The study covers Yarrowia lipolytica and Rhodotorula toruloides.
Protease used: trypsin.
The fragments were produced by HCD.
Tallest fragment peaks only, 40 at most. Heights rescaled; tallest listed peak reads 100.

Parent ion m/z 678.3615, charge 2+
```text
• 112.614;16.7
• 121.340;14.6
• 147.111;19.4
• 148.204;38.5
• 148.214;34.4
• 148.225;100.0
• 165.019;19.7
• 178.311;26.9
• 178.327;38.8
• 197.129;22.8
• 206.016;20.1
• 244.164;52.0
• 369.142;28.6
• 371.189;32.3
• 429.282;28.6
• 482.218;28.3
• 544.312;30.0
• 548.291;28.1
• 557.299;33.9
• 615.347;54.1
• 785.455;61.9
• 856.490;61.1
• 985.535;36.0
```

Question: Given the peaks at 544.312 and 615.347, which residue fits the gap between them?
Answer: The match is alanine (A): gap 71.035, residue mass 71.037.

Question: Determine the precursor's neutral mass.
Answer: 1354.708 Da, obtained as 2 × (m/z − 1.00728).

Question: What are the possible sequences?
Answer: LEQEAGIADGKPK
Est. probability: 99%

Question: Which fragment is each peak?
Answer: 147.111 = y1, 244.164 = y2, 429.282 = y4, 544.312 = y5, 615.347 = y6, 785.455 = y8, 856.490 = y9, 985.535 = y10, 557.299 = y11^2+, 371.189 = b3, 548.291 = y11-H2O^2+, 482.218 = b4-H2O

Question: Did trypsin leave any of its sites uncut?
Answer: There are none.

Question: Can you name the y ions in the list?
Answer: y1, y2, y4, y5, y6, y8, y9, y10 and y11.

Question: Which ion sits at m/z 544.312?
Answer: The ion y5 gives the peak at m/z 544.312; it corresponds to the last 5 residues (DGKPK), charge 1+.

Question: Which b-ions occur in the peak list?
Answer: b3.